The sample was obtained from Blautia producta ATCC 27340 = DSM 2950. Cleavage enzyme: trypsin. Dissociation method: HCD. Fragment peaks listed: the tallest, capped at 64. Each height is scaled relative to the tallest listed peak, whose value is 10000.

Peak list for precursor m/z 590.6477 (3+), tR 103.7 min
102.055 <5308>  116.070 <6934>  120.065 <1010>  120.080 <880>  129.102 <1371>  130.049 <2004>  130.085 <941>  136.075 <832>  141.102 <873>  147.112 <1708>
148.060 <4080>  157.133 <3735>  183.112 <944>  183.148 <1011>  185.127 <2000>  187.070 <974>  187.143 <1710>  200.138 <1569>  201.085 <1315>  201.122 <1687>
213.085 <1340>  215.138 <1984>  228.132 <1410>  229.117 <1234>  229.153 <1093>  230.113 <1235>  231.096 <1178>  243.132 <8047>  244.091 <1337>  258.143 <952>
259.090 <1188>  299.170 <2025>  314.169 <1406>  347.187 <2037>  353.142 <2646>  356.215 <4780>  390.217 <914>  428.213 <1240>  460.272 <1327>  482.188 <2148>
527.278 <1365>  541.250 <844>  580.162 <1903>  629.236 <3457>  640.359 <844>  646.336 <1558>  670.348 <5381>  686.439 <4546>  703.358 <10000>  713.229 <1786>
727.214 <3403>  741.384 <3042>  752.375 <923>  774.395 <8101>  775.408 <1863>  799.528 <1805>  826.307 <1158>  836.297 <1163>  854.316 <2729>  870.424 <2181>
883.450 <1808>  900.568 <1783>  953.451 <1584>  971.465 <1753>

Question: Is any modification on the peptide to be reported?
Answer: No, there is none to report.

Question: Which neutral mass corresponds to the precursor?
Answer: A neutral mass of 1768.921 Da follows from (m/z − 1.00728) × 3.

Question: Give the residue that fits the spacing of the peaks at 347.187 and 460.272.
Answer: Observed 113.085, residue mass 113.084, matched to leucine or isoleucine (L/I).

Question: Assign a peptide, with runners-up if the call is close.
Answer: {"ALNIDLENLAGGELAEK": "near certain"}

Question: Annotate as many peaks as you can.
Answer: {"102.06": "imm(E)", "129.10": "y1-18", "130.09": "y1-17", "147.11": "y1", "157.13": "a2", "185.13": "b2", "244.09": "int. GGE", "258.14": "y2-18", "299.17": "b3", "314.17": "int. ELA", "347.19": "y3", "428.21": "int. ENLA", "460.27": "y4", "527.28": "b5", "640.36": "b6", "646.34": "y6", "703.36": "y7", "752.38": "b7-17", "774.40": "y8", "883.45": "b8"}

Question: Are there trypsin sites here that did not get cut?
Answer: No, none.